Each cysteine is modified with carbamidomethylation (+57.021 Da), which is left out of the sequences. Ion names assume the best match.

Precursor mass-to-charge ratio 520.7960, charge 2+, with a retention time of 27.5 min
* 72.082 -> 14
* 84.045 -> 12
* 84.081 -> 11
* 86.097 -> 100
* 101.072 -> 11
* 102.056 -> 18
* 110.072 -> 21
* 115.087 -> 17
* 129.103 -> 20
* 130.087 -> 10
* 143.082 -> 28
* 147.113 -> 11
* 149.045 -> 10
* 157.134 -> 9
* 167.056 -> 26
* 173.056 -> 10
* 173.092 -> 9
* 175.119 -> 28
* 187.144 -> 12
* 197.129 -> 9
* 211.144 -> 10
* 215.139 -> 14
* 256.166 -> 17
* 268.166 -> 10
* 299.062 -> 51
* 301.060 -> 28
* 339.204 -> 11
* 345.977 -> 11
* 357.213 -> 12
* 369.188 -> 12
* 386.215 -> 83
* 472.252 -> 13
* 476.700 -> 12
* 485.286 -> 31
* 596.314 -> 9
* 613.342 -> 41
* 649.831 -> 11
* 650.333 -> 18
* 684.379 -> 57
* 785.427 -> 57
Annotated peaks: 175.12: y1, 386.22: y4, 485.29: y5, 613.34: y6, 684.38: y7, 785.43: y8, 143.08: b2, 256.17: b3, 357.21: b4, 369.19: y4-NH3, 596.31: y6-NH3, 339.20: b4-H2O, 115.09: a2, 173.09: int(TA), 187.14: int(LT-CO), 197.13: int(VP), 215.14: int(LT), 72.08: Imm-V, 84.05: Imm-Q-NH3, 86.10: Imm-L/I, 101.07: Imm-Q
Ranked matches:
1. AALTAQVPGGR (99%)
PTMs: none
Chemical formula: C44H77N15O14
Monoisotopic mass: 1039.5774 Da
Bond coverage: 7 of 10
Protein's organism: Frankia alni
Neutral mass: 1039.577 Da

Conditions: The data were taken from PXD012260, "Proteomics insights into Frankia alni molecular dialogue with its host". Sample origin: Frankia alni ACN14a. The sample: strain: ACN14a. Protease: trypsin. Tandem mass spectra were obtained on Q Exactive.